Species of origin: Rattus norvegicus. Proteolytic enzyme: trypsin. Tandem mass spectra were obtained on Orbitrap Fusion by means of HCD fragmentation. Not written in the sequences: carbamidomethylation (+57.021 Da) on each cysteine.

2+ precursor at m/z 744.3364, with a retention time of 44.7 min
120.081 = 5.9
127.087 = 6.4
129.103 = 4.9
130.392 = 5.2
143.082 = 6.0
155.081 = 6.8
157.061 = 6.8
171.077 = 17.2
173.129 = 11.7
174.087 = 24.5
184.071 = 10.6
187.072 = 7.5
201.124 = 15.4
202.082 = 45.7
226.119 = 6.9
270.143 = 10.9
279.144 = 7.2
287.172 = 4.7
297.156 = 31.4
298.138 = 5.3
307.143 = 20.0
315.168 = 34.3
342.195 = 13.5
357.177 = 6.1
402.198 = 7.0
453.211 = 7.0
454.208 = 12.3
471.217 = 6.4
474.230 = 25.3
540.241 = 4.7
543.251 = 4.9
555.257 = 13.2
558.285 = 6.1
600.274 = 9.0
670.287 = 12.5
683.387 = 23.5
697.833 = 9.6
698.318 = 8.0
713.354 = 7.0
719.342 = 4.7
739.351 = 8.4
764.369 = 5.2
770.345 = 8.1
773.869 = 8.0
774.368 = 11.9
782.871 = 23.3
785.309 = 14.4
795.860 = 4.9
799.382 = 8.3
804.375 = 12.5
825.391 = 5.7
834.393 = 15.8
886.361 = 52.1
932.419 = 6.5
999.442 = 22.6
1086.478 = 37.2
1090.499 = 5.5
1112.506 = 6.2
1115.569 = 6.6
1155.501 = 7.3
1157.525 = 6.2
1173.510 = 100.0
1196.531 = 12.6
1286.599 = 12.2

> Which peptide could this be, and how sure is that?
NSISSITDDTFCK
Confidence: 99%

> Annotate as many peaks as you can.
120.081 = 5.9 imm(F)
127.087 = 6.4 none
129.103 = 4.9 y1-18
130.392 = 5.2 none
143.082 = 6.0 none
155.081 = 6.8 none
157.061 = 6.8 none
171.077 = 17.2 none
173.129 = 11.7 int(SI-28)
174.087 = 24.5 a2
184.071 = 10.6 b2-18
187.072 = 7.5 none
201.124 = 15.4 int(SI)
202.082 = 45.7 b2
226.119 = 6.9 none
270.143 = 10.9 none
279.144 = 7.2 none
287.172 = 4.7 a3
297.156 = 31.4 b3-18
298.138 = 5.3 b3-17
307.143 = 20.0 y2
315.168 = 34.3 b3
342.195 = 13.5 none
357.177 = 6.1 none
402.198 = 7.0 b4
453.211 = 7.0 none
454.208 = 12.3 y3
471.217 = 6.4 b5-18
474.230 = 25.3 none
540.241 = 4.7 none
543.251 = 4.9 none
555.257 = 13.2 y4
558.285 = 6.1 none
600.274 = 9.0 none
670.287 = 12.5 y5
683.387 = 23.5 none
697.833 = 9.6 none
698.318 = 8.0 none
713.354 = 7.0 none
719.342 = 4.7 none
739.351 = 8.4 none
764.369 = 5.2 none
770.345 = 8.1 none
773.869 = 8.0 none
774.368 = 11.9 none
782.871 = 23.3 none
785.309 = 14.4 y6
795.860 = 4.9 none
799.382 = 8.3 none
804.375 = 12.5 none
825.391 = 5.7 none
834.393 = 15.8 none
886.361 = 52.1 y7
932.419 = 6.5 none
999.442 = 22.6 y8
1086.478 = 37.2 y9
1090.499 = 5.5 none
1112.506 = 6.2 none
1115.569 = 6.6 none
1155.501 = 7.3 y10-18
1157.525 = 6.2 none
1173.510 = 100.0 y10
1196.531 = 12.6 none
1286.599 = 12.2 y11

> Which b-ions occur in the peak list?
b2, b3 and b4.

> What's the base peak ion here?
m/z 1173.510: y10, the last 10 residues (SSITDDTFCK), charge 1+.

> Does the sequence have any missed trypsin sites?
No missed sites.